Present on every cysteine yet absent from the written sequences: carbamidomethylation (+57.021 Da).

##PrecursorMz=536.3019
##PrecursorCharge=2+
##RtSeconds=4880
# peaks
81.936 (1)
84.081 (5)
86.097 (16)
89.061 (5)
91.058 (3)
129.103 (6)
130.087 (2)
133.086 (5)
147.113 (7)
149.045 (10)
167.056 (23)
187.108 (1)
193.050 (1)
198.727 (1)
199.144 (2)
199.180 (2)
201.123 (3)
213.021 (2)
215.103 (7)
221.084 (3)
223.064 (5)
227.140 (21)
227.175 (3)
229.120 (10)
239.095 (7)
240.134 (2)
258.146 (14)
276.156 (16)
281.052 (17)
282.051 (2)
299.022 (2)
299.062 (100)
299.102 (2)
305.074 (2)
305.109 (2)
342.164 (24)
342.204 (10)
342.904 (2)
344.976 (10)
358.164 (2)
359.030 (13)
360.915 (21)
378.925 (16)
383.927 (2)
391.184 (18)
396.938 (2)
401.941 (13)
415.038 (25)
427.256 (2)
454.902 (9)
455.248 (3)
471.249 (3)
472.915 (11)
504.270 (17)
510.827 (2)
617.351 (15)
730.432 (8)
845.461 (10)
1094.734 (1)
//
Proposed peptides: {"(+27.99)-VVDLLLDEK": "fairly high, 85%"}
Elemental formula: C48H82N10O17 | Theoretical neutral mass: 1070.5859 Da | Precursor error: +3.1 ppm | Backbone bonds with an ion: 7 of 8 | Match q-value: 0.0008 | From protein: Aminopeptidase (SMACR_00380, A0A8S8ZP02) | Species: Sordaria macrospora | Neutral mass: 1070.589 Da | Order taken from the database: V1-V2
Ion assignments: 84.081 imm K-NH3, 86.097 imm L/I, 129.103 y1-H2O, 130.087 y1-NH3, 147.113 y1, 199.144 a2, 227.140 b2, 258.146 y2-H2O, 276.156 y2, 342.164 b3, 342.204 int. DLL, 358.164 int. LDE, 391.184 y3, 427.256 a4, 455.248 b4, 471.249 int. LLDE, 504.270 y4, 617.351 y5, 730.432 y6, 845.461 y7

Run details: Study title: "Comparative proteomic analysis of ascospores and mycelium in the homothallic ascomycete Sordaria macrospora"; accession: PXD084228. Sample species: Sordaria macrospora. The study compares the proteomes of wild-type Sordaria macrospora sexual spores (ascospores) and vegetative mycelium to understand spore stress resistance. Three biological replicates per stage were analysed by label-free quantitative LC-MS after gel fractionation of each sample. Sample conditions: genotype: wild type; medium: SWG medium. For digestion, trypsin was used. Spectra were recorded on Q Exactive HF using HCD fragmentation.